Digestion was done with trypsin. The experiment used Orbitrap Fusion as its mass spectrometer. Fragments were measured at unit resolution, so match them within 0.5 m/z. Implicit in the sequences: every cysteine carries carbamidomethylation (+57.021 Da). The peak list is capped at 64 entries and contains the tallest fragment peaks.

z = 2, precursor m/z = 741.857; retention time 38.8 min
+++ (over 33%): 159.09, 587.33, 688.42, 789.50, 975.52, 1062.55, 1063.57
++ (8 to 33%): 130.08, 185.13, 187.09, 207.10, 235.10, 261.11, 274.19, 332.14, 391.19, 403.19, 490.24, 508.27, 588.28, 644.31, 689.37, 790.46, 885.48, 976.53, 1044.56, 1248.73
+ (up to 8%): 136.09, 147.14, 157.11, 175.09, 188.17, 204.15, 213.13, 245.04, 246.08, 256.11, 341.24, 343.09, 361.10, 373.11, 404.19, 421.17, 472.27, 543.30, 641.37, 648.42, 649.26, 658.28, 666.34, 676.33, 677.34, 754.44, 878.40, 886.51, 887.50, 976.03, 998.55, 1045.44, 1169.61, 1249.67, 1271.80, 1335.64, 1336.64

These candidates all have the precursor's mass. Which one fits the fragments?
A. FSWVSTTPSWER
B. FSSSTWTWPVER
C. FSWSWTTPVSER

FSWSWTTPVSER, candidate C. Matches among the b and y ions: 7 for A, 5 for B and 13 for C.

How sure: 0.99
Assignments:
mz,ion
1062.55,y(9)
789.50,y(7)
159.09,imm(W)
975.52,y(8)
587.33,y(5)
1063.57,y(9) isotope
688.42,y(6)
790.46,y(7) isotope
403.19,b(3)-H2O
490.24,b(4)-H2O or y(4)
391.19,y(3)
1248.73,y(10)
588.28,y(5) isotope
235.10,b(2)
689.37,y(6) isotope
207.10,a(2)
508.27,b(4)
1044.56,y(9)-H2O
175.09,y(1)
421.17,b(3)
157.11,y(1)-H2O
676.33,b(5)-H2O
878.40,b(7)-H2O
1249.67,y(10) isotope
373.11,y(3)-H2O
472.27,y(4)-H2O
1335.64,y(11)
666.34,a(5)